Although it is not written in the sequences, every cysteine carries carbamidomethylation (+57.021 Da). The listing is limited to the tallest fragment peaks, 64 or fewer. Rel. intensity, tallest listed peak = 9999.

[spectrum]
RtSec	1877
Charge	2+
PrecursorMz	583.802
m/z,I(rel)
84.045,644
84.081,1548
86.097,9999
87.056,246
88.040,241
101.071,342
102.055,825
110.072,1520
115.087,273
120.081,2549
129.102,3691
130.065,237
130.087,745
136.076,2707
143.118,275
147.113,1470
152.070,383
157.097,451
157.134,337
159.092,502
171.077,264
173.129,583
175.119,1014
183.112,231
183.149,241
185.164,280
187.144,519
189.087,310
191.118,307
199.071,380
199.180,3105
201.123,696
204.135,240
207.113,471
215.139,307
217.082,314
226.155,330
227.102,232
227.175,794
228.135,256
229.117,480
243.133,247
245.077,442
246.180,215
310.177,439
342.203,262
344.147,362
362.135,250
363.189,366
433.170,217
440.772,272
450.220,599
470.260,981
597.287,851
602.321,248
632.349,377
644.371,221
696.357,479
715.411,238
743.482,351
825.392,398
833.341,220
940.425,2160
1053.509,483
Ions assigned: 147.113 y1, 363.189 y3, 450.220 y4, 597.287 y5, 696.357 y6, 825.392 y7, 940.425 y8, 1053.509 y9, 227.175 b2, 342.203 b3, 129.102 y1-H2O, 130.087 y1-NH3, 199.180 a2, 189.087 int(SE-CO), 199.071 int(SE-H2O), 201.123 int(LD-CO), 217.082 int(SE), 229.117 int(LD), 245.077 int(DE), 344.147 int(DEV), 84.045 Imm-E-H2O, 84.081 Imm-K-NH3, 86.097 Imm-L/I, 88.040 Imm-D, 102.055 Imm-E, 120.081 Imm-F
Assignment: LLDEVFSSEK (high, 99%)
Modified residues: none
Calculated mass: 1165.5867 Da
Share of listed intensity explained: 67%
Cleavages seen: 8 of 9
From protein: Proteasome subunit alpha type (PMEA_00010653, A0AAU9VMX6)
Residues: 55-64
Measured neutral mass: 1165.589 Da
Stretches of unproven order: S8-E9

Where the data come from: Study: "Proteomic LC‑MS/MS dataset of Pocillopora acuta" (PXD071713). The sample under study is from Pocillopora acuta. Sample details: material: whole larvae (pool of 10); time: stage 4 settler. Enzyme: trypsin. Peptides were fragmented with HCD and the spectra were recorded on Q Exactive HF.